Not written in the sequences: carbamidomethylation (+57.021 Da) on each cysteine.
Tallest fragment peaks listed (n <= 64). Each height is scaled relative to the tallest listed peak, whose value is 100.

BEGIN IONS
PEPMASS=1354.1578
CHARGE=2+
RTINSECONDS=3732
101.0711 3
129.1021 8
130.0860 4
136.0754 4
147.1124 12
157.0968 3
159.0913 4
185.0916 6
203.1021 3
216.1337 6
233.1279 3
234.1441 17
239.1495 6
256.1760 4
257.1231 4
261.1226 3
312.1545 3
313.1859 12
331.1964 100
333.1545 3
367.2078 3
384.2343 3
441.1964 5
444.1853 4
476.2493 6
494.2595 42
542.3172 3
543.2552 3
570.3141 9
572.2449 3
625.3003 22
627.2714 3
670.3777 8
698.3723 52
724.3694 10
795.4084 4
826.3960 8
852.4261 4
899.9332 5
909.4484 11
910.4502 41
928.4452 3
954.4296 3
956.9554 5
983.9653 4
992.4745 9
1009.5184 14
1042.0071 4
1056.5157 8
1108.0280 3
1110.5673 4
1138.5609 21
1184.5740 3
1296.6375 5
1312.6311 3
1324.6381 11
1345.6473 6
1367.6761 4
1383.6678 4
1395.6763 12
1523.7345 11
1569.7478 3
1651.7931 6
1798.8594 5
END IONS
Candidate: VRQWQPDVEWAQQFGGAVMYPSK
Conf.: 99%
Chemical formula: C124H179N33O34S
Theoretical neutral mass: 2706.3013 Da
Precursor mass error: -0.1 ppm
Explained intensity: 97%
Bond coverage: 20 of 22
Species: Homo sapiens
Neutral mass: 2706.301 Da
Residues whose order the peaks leave open: V1-R2, P6-D7
What each peak is:
mz,ion
101.0711,Imm-Q
129.1021,y1-H2O
130.0860,y1-NH3
136.0754,Imm-Y
147.1124,y1
157.0968,internal PS-CO
159.0913,Imm-W
185.0916,internal PS
216.1337,y2-H2O
233.1279,internal YP-CO
234.1441,y2
239.1495,b2-NH3
256.1760,b2
257.1231,internal QQ
261.1226,internal YP
312.1545,internal PDV
313.1859,y3-H2O
331.1964,y3
333.1545,internal QFG
367.2078,b3-NH3
384.2343,b3
441.1964,internal PDVE
476.2493,y4-H2O
494.2595,y4
542.3172,a4
570.3141,b4
625.3003,y5
627.2714,internal PDVEW
670.3777,a5
698.3723,b5
724.3694,y6
795.4084,y7
826.3960,b13++
852.4261,y8
899.9332,b14++
909.4484,y9
910.4502,b7
928.4452,b15++
956.9554,b16++
983.9653,b17-NH3++
992.4745,b17++
1009.5184,b8
1042.0071,b18++
1056.5157,y10
1110.5673,a9
1138.5609,b9
1184.5740,y11
1296.6375,a10
1312.6311,y12
1324.6381,b10
1345.6473,parent-NH3++
1367.6761,a11
1383.6678,y13
1395.6763,b11
1523.7345,b12
1569.7478,y14
1651.7931,b13
1798.8594,b14

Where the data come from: Organism(s): Homo sapiens. Sample conditions: strain: HEK293; material: cells; extract: total proteome; method: SILAC labelling; fraction: 04. Fragmentation used: HCD.